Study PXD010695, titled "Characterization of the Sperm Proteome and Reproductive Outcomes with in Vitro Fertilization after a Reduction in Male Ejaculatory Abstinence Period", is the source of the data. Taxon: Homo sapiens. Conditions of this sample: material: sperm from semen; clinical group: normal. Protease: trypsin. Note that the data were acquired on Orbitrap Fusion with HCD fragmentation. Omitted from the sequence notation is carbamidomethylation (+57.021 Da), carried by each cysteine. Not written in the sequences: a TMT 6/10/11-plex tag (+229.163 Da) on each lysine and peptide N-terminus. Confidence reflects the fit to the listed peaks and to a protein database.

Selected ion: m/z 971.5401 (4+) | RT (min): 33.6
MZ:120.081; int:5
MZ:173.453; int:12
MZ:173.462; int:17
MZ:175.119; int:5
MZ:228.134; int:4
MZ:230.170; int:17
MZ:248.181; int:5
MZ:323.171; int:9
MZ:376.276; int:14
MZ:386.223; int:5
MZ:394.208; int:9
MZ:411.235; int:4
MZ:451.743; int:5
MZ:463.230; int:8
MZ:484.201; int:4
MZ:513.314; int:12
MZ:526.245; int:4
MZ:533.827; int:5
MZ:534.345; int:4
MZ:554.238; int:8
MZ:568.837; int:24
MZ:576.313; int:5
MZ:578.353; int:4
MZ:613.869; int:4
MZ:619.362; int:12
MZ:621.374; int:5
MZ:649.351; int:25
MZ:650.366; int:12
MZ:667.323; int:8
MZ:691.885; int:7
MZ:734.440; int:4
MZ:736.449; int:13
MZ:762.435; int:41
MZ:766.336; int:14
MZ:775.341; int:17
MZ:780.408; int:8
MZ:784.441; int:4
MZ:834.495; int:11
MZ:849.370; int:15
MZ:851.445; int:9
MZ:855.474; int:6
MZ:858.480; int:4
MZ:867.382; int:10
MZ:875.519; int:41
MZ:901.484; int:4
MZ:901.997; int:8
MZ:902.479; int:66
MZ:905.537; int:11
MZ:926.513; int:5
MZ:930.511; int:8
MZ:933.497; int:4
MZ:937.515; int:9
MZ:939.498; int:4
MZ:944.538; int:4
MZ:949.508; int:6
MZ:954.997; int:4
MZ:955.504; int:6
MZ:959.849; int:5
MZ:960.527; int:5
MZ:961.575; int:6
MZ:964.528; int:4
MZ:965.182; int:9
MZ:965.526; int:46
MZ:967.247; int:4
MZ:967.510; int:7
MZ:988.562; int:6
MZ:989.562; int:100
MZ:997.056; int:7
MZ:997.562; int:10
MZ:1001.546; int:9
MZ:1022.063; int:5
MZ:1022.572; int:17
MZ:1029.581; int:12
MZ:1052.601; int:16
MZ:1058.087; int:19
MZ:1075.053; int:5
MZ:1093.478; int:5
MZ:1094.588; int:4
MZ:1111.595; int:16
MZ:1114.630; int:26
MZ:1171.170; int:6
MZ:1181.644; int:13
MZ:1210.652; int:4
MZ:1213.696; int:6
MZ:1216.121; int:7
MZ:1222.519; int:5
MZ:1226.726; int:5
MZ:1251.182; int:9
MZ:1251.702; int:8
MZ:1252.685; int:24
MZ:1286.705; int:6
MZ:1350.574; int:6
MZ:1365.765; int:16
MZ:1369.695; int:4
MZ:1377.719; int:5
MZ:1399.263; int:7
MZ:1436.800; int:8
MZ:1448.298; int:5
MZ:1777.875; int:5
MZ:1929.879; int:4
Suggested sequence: NFSAIINPPQACILAIGASEDKLVPADNEK
ID confidence: 99%
Close rivals: n/a
Elemental formula: C164[13C]12H287N40[15N]3O52S
Theoretical neutral mass: 3882.1170 Da
Explained intensity: 50%
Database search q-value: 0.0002
Species: Homo sapiens
Measured neutral mass: 3882.131 Da
Order not shown by the fragments: N1-A4, P9-Q10, I16-G17, E20-D21, P25-D27, N28-E29
Annotated peaks: {"y(1) +K": 376.276, "y(3) +NE": 619.362, "y(6) +PAD": 902.479, "y(6)^2": 451.743, "y(7) +V": 1001.546, "y(8) +L": 1114.630, "y(9)^2 +K": 736.449, "y(11)^2 +ED": 858.480, "y(12)^2 +S": 901.997, "y(13)^2 +A": 937.515, "y(15)^2 +IG": 1022.572, "y(16)^2 +A": 1058.087, "y(18)^2 +IL": 1171.170, "y(19)^2 +C": 1251.182, "y(20)^2 +A": 1286.705, "y(22)^2 +PQ": 1399.263, "y(23)^3 +P": 965.526, "b(4)": 649.351, "b(5) +I": 762.435, "b(6) +I": 875.519, "b(7) +N": 989.562, "y(5)-H2O^2": 394.208, "a(5)": 734.440, "IN internal": 228.134, "PPQ internal": 323.171, "PPQAC internal": 554.238, "PPQACI internal": 667.323, "immonium F": 120.081, "cleaved tag": 230.170}